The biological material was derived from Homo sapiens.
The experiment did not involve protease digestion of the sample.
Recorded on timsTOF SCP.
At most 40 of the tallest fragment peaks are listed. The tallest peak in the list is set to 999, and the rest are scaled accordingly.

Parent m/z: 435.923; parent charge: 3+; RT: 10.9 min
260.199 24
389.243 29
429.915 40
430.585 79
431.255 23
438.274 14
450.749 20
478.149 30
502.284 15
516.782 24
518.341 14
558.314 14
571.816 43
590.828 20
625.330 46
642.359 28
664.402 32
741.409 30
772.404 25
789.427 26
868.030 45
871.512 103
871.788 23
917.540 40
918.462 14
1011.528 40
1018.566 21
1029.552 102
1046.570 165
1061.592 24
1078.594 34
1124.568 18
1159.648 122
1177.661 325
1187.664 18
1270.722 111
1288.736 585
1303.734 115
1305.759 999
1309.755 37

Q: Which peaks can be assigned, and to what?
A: 1305.759 is precursor; 1177.661 is y9; 1046.570 is b8; 1159.648 is b9; 1029.552 is b8-NH3; 625.330 is b5-NH3; 571.816 is b9-NH3++; 917.540 is b7; 429.915 is precursor-H2O+++; 1078.594 is y8; 664.402 is y5; 389.243 is y3; 642.359 is b5; 789.427 is b6; 772.404 is b6-NH3; 260.199 is y2; 1018.566 is a8; 450.749 is b7-NH3++

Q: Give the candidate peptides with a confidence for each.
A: KVREEFKELK
Assignment confidence: 0.99

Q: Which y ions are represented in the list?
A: y2, y3, y5, y8 and y9.